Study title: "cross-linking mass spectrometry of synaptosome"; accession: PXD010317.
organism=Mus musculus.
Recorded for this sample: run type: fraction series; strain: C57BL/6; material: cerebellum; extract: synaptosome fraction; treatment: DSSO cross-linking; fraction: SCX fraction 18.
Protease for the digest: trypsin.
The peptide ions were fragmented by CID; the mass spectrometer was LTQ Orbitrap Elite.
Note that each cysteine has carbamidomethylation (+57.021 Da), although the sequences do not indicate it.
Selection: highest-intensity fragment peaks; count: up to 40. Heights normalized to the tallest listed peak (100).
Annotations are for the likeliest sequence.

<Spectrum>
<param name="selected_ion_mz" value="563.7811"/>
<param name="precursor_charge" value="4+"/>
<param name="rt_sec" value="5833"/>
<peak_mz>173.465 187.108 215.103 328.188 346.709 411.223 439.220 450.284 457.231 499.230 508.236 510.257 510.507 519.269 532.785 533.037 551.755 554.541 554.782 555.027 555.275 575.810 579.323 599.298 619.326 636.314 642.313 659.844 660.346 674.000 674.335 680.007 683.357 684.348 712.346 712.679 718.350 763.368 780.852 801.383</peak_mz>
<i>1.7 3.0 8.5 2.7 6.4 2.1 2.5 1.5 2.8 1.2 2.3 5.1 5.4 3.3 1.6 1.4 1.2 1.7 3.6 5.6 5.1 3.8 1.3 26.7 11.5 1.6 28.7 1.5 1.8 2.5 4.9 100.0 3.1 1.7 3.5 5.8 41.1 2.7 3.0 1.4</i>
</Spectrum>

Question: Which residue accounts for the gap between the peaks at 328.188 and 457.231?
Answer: With a residue mass of 129.043, glutamate (E) matches the gap of 129.043.

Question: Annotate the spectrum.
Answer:
* 187.108 = a2
* 215.103 = b2
* 328.188 = b3
* 346.709 = y5^2
* 439.220 = b4-18
* 450.284 = y3
* 457.231 = b4
* 499.230 = b8-18^2
* 508.236 = b8^2
* 510.257 = y16^4
* 510.507 = y16^4+i
* 519.269 = y8^2
* 551.755 = b9^2
* 575.810 = y9^2
* 579.323 = y4
* 599.298 = y14^3
* 619.326 = y10^2
* 642.313 = y15^3
* 680.007 = y16^3
* 683.357 = y11^2
* 718.350 = y17^3
* 763.368 = y12^2
* 780.852 = b13^2

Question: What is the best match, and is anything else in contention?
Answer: VDLENRCQSLTEDLEFRK
How sure: 99%